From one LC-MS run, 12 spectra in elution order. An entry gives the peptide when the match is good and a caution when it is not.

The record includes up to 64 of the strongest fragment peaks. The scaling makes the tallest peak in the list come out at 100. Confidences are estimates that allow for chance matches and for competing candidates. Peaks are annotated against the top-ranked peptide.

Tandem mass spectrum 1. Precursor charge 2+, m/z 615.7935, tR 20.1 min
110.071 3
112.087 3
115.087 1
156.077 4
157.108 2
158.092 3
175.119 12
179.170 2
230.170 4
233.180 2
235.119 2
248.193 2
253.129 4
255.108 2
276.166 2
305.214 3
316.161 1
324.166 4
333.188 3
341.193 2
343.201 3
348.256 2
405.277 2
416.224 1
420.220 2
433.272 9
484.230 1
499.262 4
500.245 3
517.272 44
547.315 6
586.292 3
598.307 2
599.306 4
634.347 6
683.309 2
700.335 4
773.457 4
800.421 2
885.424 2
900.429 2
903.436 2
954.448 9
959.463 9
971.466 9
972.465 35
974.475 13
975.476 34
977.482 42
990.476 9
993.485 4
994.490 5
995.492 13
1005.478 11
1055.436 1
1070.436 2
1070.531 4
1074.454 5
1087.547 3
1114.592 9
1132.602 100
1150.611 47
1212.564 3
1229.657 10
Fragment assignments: 175.12 y1 +R, 276.17 y2 +T, 333.19 y3 +G, 420.22 y4 +S, 517.27 y5 +P, 433.27 b1 +[TMTpro]-Q, 547.32 b2 +N, 157.11 y1-H2O, 158.09 y1-NH3, 316.16 y3-NH3, 499.26 y5-H2O, 500.25 y5-NH3, 586.29 y6-H3PO4, 700.34 y7-H3PO4, 800.42 b5-H3PO4, 405.28 a1, 112.09 R-NH3 immonium, 305.21 cleaved tag
Candidates, best first:
#1 [TMTpro]-QNS[Phospho]PSGTR (prob. 0.99)

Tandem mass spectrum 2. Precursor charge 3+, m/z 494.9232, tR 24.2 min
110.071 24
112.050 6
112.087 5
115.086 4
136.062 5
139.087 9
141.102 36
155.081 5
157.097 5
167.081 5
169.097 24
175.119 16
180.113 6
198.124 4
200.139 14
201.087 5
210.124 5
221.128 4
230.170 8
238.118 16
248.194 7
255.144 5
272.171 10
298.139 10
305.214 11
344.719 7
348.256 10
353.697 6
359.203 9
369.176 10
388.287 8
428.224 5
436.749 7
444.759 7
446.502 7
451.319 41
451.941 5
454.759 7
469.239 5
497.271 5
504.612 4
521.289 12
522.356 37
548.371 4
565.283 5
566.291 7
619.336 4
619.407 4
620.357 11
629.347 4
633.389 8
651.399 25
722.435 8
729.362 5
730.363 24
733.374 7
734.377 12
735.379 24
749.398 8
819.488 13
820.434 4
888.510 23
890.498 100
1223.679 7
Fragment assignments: 451.32 y1 +K[TMTpro], 522.36 y2 +A, 651.40 y3 +E, 566.29 b3 +[TMTpro]-GM[Oxidation]G, 633.39 y3-H2O, 819.49 y5-H3PO4, 734.38 b5-H3PO4, 305.21 cleaved tag
Candidates, best first:
#1 [TMTpro]-GM[Oxidation]GVS[Phospho]EAK[TMTpro] (prob. 0.40)

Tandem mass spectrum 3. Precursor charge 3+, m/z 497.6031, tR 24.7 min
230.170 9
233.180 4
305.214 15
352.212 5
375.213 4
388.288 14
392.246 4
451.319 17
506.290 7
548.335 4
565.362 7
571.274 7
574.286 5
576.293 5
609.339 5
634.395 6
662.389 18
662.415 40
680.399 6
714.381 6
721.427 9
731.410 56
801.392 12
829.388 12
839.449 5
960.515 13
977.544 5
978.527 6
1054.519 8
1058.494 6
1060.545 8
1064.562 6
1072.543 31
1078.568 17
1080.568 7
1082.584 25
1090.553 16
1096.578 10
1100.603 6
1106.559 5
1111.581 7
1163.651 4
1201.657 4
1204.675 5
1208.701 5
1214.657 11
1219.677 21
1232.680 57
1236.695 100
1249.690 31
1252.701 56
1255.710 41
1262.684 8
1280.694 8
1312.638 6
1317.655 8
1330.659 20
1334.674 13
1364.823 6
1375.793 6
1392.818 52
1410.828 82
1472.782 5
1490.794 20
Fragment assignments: 451.32 y1 +K[TMTpro], 565.36 y2 +N, 662.42 y3 +P, 392.25 b1 +[TMTpro]-S, 506.29 b2 +N, 662.39 b3 +R, 829.39 b4 +S[Phospho], 548.34 y2-NH3, 731.41 b4-H3PO4, 634.40 a3, 801.39 a4, 1490.79 parent, 305.21 cleaved tag
Candidates, best first:
#1 [TMTpro]-SNRS[Phospho]PNK[TMTpro] (prob. 0.90)

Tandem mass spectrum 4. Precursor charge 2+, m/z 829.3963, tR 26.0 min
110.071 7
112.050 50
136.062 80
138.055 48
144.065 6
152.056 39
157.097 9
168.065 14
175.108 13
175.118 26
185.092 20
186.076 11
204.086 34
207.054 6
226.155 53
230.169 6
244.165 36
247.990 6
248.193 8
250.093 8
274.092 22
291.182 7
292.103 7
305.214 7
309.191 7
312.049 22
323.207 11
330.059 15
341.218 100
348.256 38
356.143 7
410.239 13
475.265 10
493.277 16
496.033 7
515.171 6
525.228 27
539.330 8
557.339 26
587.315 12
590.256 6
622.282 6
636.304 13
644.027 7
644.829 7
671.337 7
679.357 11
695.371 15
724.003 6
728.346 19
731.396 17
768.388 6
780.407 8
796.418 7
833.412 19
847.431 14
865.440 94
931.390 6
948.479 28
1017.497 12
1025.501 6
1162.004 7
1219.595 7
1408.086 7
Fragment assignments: no assignments
Candidates, best first: none found

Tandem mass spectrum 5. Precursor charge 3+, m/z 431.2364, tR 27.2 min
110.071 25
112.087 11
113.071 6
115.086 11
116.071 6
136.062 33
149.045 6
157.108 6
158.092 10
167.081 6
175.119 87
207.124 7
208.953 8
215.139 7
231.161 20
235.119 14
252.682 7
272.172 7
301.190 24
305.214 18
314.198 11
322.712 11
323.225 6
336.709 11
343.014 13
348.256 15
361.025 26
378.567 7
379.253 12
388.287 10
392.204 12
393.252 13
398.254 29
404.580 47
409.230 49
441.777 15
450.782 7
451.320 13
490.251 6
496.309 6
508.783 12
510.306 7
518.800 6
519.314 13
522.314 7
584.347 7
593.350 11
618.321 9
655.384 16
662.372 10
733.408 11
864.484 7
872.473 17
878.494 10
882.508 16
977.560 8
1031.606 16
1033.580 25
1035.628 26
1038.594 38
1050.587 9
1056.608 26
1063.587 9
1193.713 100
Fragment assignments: 175.12 y1 +R, 409.23 y3 +PH, 522.31 y4 +L, 593.35 y5 +A, 231.16 b1^2 +[TMTpro]-R, 157.11 y1-H2O, 158.09 y1-NH3, 392.20 y3-NH3, 662.37 y6-H3PO4, 733.41 y7-H3PO4, 301.19 b3-H3PO4^2, 336.71 b4-H3PO4^2, 393.25 b5-H3PO4^2, 441.78 b6-H3PO4^2, 510.31 b7-H3PO4^2, 110.07 H immonium, 112.09 R-NH3 immonium, 305.21 cleaved tag
Candidates, best first:
#1 [TMTpro]-RAS[Phospho]ALPHR (prob. 0.99)

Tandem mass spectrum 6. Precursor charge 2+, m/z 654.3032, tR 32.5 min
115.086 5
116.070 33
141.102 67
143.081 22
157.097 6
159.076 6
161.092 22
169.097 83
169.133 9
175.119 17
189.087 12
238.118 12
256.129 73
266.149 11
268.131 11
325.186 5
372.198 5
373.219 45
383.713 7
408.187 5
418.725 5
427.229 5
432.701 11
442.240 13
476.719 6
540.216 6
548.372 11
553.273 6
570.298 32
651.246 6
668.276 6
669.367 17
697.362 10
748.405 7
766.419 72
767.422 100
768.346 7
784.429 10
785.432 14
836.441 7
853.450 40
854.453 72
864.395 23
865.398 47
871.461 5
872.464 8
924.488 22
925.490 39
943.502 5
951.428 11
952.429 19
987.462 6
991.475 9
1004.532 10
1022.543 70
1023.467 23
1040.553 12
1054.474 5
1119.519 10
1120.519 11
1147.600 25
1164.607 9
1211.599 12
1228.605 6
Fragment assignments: no assignments
Candidates, best first: unassigned

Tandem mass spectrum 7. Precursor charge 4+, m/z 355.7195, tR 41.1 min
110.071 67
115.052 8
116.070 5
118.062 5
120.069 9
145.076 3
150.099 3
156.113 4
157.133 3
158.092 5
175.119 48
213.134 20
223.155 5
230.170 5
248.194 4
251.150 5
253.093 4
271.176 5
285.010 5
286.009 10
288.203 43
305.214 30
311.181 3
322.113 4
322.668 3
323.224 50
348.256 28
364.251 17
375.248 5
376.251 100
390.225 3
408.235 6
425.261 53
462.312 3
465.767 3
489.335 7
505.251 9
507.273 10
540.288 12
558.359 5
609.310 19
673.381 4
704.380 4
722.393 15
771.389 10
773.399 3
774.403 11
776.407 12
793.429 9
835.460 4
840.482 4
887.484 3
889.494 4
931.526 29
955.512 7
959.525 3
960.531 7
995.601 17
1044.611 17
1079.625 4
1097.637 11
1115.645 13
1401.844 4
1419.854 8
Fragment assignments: no assignments
Candidates, best first: no reliable match

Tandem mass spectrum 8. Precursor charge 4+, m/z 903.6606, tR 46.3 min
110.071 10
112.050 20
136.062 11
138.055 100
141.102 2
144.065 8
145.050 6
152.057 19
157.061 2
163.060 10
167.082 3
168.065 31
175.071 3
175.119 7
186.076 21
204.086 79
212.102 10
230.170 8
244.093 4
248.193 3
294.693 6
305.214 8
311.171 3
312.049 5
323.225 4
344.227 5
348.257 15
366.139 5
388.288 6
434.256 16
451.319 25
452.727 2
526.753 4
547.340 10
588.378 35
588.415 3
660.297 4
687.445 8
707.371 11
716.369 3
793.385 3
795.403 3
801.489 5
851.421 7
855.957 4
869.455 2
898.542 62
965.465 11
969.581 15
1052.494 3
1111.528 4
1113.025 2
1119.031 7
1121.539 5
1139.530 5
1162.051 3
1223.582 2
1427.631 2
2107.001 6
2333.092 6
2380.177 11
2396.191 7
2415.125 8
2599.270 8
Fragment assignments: no assignments
Candidates, best first: unidentified

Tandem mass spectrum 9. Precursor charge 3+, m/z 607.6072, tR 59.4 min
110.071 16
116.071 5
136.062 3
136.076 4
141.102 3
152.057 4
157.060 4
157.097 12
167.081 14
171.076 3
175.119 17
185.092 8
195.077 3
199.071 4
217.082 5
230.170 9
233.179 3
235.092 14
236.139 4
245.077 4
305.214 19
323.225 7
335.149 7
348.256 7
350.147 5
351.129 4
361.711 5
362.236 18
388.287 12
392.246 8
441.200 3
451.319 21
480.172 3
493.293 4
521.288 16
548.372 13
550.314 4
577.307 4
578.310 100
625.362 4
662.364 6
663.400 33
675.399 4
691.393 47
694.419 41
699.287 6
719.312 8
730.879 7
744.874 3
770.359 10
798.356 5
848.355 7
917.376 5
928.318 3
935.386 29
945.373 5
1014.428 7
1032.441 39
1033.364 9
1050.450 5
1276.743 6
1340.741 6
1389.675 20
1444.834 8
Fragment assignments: 235.09 y2 +TD, 1033.36 y8, 392.25 b1 +[TMTpro]-S, 521.29 b2 +E, 578.31 b3 +G, 691.39 b4 +L, 217.08 y2-H2O, 719.31 y6-H3PO4, 848.36 y7-H3PO4, 928.32 y7-H2O, 935.39 y8-H3PO4, 1032.44 y9-H3PO4, 1389.68 b10-H3PO4, 744.87 b11-H3PO4^2, 493.29 a2, 550.31 a3, 663.40 a4, 157.10 int(PS-CO), 167.08 int(PS-H2O), 185.09 int(PS), 305.21 cleaved tag
Candidates, best first:
#1 [TMTpro]-SEGLPSEC[Carbamidomethyl]RS[Phospho]VTD (prob. 0.95)

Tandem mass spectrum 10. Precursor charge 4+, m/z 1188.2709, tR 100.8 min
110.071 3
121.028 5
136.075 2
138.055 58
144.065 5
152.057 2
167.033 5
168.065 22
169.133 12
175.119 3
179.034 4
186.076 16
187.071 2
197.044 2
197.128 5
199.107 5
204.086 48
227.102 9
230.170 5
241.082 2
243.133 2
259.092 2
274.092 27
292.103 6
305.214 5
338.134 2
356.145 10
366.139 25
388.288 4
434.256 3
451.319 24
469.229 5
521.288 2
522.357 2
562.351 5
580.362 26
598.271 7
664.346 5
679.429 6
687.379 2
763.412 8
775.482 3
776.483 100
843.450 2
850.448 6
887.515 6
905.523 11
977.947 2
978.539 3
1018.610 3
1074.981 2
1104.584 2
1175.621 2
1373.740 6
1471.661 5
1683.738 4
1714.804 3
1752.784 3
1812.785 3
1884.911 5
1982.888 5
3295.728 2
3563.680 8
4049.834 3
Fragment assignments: no assignments
Candidates, best first: unidentified

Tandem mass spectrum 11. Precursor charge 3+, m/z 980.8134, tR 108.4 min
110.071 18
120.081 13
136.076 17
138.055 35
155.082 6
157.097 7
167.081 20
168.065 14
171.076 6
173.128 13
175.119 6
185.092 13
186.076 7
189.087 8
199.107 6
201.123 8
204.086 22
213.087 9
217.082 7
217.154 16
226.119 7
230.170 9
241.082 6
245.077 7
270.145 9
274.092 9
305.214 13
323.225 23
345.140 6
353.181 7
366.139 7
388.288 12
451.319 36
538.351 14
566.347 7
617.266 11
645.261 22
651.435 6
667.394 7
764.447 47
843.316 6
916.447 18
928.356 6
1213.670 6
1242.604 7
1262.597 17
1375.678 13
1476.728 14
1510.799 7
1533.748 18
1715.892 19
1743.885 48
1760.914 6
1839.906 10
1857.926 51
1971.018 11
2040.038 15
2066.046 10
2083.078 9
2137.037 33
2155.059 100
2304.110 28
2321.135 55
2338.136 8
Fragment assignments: 217.15 y2 +VV, 1262.60 b8, 1375.68 b9 +I, 1476.73 b10 +T, 1533.75 b11 +G, 1743.89 b13 +PL, 1857.93 b14 +N, 1971.02 b15 +L, 1839.91 b14-H2O, 2040.04 b16-H3PO4, 2155.06 b17-H3PO4, 1715.89 a13, 110.07 H immonium, 136.08 Y immonium, 305.21 cleaved tag
Candidates, best first:
#1 [TMTpro]-DTQYHPTDITGPLNLS[Phospho]DPSVSTVV (prob. 0.55)
#2 [TMTpro]-DTQYHPTDITGPLNLSDPS[Phospho]VSTVV (prob. 0.15)
#3 [TMTpro]-DTQYHPTDITGPLNLSDPSVS[Phospho]TVV (prob. 0.10)
The site of the modification is ambiguous.

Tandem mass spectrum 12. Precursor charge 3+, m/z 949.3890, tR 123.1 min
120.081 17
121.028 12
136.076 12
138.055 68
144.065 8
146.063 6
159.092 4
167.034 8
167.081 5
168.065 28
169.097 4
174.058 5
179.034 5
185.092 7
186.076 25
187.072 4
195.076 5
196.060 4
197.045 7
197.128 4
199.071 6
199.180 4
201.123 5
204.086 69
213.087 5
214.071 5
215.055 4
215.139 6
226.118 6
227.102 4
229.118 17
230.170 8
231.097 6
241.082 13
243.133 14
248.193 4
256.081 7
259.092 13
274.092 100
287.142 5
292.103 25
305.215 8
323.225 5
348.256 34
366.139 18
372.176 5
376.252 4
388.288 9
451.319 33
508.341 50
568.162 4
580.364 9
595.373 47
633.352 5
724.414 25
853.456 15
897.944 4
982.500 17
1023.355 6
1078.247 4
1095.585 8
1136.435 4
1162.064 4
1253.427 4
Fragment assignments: 451.32 y1 +K[TMTpro], 508.34 y2 +G, 595.37 y3 +S, 724.41 y4 +E, 853.46 y5 +E, 982.50 y6 +E, 1095.59 y7 +L, 174.06 b1 +[Acetyl]-M, 287.14 b2 +L, 146.06 a1, 372.18 int(LEE), 568.16 int(PS[Phospho]SSE), 305.22 cleaved tag
Candidates, best first:
#1 [Acetyl]-MLDPS[Phospho]SSEEES[Phospho]DEILEEESGK[TMTpro] (prob. 0.20)
#2 [Acetyl]-MLDPS[Phospho]SS[Phospho]EEESDEILEEESGK[TMTpro] (prob. 0.15)
#3 [Acetyl]-MLDPS[Phospho]S[Phospho]SEEESDEILEEESGK[TMTpro] (prob. 0.15)
#4 [Acetyl]-MLDPSSS[Phospho]EEES[Phospho]DEILEEESGK[TMTpro] (prob. 0.10)
The site of the modification is ambiguous.

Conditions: The sample material stems from Rattus norvegicus. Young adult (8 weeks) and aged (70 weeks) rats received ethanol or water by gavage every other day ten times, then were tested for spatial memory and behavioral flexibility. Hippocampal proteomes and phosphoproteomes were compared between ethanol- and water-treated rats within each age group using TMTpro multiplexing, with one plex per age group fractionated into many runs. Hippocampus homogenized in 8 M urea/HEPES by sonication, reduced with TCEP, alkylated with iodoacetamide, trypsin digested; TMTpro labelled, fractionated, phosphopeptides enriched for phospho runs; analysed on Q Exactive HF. Recorded for this sample: material: hippocampus; time: aged (70 weeks old at start); extract: phosphopeptide enrichment; tmt mix: ethanol gavage and water gavage rats; fraction: 11. The digest was prepared with trypsin. Acquired on Q Exactive HF.